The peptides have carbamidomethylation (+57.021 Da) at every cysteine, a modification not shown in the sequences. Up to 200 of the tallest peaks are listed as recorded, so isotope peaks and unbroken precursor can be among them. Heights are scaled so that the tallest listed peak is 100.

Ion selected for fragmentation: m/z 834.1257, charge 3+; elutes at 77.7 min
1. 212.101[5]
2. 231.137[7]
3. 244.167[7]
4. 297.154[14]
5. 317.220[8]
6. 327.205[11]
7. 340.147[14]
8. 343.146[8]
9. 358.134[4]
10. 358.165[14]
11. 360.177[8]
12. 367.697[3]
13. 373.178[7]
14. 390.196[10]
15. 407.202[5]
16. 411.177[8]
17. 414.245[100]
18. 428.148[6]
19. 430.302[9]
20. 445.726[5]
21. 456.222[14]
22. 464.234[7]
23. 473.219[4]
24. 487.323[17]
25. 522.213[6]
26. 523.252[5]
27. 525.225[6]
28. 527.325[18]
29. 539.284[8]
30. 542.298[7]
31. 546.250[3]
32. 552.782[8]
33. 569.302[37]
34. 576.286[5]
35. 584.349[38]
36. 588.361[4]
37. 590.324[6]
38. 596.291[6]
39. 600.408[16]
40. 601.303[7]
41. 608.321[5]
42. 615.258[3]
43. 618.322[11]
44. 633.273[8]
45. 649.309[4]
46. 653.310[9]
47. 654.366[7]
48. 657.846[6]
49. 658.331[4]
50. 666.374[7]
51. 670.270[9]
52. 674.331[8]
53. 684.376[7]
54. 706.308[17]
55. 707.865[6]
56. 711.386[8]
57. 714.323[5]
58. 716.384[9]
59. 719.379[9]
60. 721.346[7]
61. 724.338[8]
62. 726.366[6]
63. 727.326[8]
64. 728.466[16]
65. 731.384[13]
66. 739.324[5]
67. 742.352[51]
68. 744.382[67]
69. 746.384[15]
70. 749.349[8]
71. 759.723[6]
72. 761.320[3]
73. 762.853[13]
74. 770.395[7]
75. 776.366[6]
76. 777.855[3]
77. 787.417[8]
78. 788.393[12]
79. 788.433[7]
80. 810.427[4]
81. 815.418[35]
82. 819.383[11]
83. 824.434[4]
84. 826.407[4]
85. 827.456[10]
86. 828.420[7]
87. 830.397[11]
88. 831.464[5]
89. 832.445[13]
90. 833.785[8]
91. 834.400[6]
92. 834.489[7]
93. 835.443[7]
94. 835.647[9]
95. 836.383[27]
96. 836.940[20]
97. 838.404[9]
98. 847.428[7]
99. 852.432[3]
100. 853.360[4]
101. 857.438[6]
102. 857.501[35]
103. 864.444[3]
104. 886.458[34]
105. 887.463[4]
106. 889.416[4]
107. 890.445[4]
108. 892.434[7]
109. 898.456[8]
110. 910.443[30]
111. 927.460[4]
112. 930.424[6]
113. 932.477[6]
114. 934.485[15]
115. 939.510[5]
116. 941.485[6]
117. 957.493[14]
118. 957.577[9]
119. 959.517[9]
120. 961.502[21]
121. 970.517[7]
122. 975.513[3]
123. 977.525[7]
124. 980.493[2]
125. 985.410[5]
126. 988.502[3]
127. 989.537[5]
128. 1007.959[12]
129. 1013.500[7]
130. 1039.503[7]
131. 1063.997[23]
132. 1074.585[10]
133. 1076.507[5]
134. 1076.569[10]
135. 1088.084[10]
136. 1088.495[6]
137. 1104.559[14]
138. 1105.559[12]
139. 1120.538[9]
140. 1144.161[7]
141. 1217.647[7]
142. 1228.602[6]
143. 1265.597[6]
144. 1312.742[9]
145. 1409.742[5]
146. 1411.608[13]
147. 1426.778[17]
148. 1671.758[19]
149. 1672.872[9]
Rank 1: NVIYGATEILNGGELVEQLGLLGK, 0.99
Modifications: none | Mass error: -1.3 ppm | Share of listed intensity explained: 14% | Order not fixed by the main ion series: N1-I3, Y4-A6, E8-I9, G12-V16, L22-K24
Annotated peaks: y8 857.501, b9 961.502, y5 487.323, y14 1426.778, y6 600.408, y7 728.466, b3 327.205, b8-H2O 830.397, b6 618.322, b10 1074.585, y4 430.302, b7 719.379, y13 1312.742, y3 317.220, b6-NH3 601.303, y5^2+ 244.167, b12-NH3 1228.602, y14-NH3 1409.742

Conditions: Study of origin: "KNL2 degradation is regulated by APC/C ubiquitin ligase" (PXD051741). Sample organism: Arabidopsis thaliana. Sample details: extract: IgG bead affinity purification, in-gel tryptic digest. Enzyme used for proteolysis: trypsin. Recorded on maXis.